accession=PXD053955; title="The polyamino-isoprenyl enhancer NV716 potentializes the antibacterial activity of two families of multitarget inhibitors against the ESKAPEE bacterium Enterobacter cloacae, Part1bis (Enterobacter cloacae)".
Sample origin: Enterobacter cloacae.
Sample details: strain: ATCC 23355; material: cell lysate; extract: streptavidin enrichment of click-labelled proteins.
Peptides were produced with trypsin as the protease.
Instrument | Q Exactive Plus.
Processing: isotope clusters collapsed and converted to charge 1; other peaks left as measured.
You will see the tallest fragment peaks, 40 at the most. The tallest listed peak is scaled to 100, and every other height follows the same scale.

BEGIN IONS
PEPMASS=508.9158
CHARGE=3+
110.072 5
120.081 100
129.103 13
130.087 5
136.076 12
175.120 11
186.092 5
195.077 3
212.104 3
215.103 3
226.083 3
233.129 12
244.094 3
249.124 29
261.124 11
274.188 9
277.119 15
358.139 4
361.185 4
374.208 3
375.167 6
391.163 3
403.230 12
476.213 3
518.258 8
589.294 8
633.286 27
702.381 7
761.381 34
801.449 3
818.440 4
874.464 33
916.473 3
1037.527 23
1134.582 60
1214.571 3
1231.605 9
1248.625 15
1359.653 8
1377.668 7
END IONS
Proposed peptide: FENPYLKDDVER
How sure: secure
Chemical formula: C68H101N17O23; Calculated monoisotopic mass: 1523.7256 Da; Mass error: -0.0 ppm; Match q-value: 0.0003; Neutral mass: 1523.726 Da; Order not shown by the fragments: V10-E11
Ions assigned: 120.081 [Imm-F], 136.076 [Imm-Y], 175.120 [y1], 212.104 [internal-NP], 215.103 [internal-DV], 226.083 [internal-EN-H2O], 233.129 [internal-PY-CO], 244.094 [internal-EN], 249.124 [a2], 261.124 [internal-PY], 277.119 [b2], 374.208 [internal-PYL], 375.167 [internal-NPY], 391.163 [b3], 403.230 [y3], 518.258 [y4], 633.286 [y5], 761.381 [y6], 874.464 [y7], 1037.527 [y8], 1134.582 [y9], 1231.605 [y10-NH3], 1248.625 [y10], 1359.653 [y11-H2O], 1377.668 [y11]